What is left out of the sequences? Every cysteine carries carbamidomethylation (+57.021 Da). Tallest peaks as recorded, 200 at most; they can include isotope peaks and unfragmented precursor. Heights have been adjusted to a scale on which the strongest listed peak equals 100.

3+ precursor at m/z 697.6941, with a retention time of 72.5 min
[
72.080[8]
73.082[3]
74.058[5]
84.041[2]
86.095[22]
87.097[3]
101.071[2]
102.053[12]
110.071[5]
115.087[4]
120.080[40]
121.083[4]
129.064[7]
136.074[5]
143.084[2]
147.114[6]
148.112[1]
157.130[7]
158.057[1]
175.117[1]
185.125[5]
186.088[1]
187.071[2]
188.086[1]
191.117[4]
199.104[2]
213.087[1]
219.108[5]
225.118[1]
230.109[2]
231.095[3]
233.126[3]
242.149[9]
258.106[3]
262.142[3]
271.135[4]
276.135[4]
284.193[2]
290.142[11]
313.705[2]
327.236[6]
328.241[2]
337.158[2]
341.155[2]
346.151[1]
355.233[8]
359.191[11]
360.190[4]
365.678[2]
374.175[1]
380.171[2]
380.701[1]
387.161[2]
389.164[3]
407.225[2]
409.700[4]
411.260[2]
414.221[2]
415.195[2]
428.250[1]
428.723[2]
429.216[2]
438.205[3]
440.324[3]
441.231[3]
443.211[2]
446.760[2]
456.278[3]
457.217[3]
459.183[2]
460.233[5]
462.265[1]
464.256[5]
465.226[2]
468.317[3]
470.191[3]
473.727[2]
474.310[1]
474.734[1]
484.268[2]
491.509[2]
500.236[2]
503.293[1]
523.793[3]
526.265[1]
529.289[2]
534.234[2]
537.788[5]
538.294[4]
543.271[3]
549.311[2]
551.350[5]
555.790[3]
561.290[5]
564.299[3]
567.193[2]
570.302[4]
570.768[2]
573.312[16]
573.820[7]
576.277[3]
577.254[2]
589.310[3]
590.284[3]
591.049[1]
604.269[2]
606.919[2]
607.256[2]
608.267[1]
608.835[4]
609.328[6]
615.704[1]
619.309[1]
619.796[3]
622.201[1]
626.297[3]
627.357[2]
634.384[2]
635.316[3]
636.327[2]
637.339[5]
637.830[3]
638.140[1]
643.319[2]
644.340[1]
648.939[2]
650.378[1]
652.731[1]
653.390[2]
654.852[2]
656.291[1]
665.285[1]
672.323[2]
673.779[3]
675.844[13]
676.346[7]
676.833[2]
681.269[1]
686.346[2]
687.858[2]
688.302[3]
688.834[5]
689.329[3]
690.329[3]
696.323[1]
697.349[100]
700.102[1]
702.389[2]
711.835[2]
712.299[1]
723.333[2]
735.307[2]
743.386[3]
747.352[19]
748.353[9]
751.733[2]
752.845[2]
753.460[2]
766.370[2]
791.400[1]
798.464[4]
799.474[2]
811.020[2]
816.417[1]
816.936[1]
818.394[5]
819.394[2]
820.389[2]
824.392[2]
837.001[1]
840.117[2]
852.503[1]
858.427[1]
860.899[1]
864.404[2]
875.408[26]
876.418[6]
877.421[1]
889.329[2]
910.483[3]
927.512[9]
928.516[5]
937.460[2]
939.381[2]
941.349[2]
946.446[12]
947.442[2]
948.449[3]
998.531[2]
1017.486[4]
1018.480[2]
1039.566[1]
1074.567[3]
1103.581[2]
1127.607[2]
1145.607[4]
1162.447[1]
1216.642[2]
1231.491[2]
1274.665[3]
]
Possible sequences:
1) LAGLLTTQEFAAGAGETTPDK (99%)
PTMs: none
Calculated mass: 2090.0532 Da
Share of listed intensity explained: 40%
Backbone bonds with an ion: 17 of 20
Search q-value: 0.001
Taxon: Haloferax mediterranei
Observed mass: 2090.060 Da
Stretches of unproven order: L1-A2, T6-Q8
Assigned peaks:
m/z 86.095: immonium L/I
m/z 101.071: immonium Q
m/z 102.053: immonium E
m/z 120.080: immonium F
m/z 121.083: immonium F iso1
m/z 147.114: y1+
m/z 157.130: a2+
m/z 185.125: b2+
m/z 186.088: GAG internal
m/z 187.071: GE internal
m/z 213.087: PD internal
m/z 231.095: ET internal
m/z 242.149: b3+
m/z 258.106: QE internal
m/z 262.142: y2+
m/z 327.236: a4+
m/z 328.241: a4+ iso1
m/z 337.158: y6-NH3++
m/z 355.233: b4+
m/z 359.191: y3+
m/z 374.175: y7++
m/z 389.164: GETT internal
m/z 409.700: y8++
m/z 438.205: y9++
m/z 440.324: a5+
m/z 443.211: y4-NH3+
m/z 460.233: y4+
m/z 468.317: b5+
m/z 473.727: y10++
m/z 500.236: y11-H2O++
m/z 543.271: y5-H2O+
m/z 551.350: b6-H2O+
m/z 561.290: y5+
m/z 672.323: y6-H2O+
m/z 690.329: y6+
m/z 747.352: y7+
m/z 748.353: y7+ iso1
m/z 752.845: y15-H2O++
m/z 798.464: b8+
m/z 799.474: b8+ iso1
m/z 818.394: y8+
m/z 819.394: y8+ iso1
m/z 875.408: y9+
m/z 876.418: y9+ iso1
m/z 877.421: y9+ iso2
m/z 910.483: b9-NH3+
m/z 927.512: b9+
m/z 928.516: b9+ iso1
m/z 946.446: y10+
m/z 947.442: y10+ iso1
m/z 1017.486: y11+
m/z 1074.567: b10+
m/z 1127.607: b11-H2O+
m/z 1145.607: b11+
m/z 1216.642: b12+

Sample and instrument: The sample originates from Haloferax mediterranei ATCC 33500. The sample: strain: R-4 (ATCC 33500); material: membrane fraction (detergent micelles); genotype: wild type; treatment: anaerobic with 50 mM nitrate (denitrifying); time: 6 days anaerobic incubation; medium: 20% salt water with 0.5% yeast extract; extract: Triton X-100 solubilised membrane proteins; method: reversed-phase peptide LC, positive ESI QTOF, Auto MS/MS. Proteins were subjected to digestion with trypsin. Fragmentation: CID.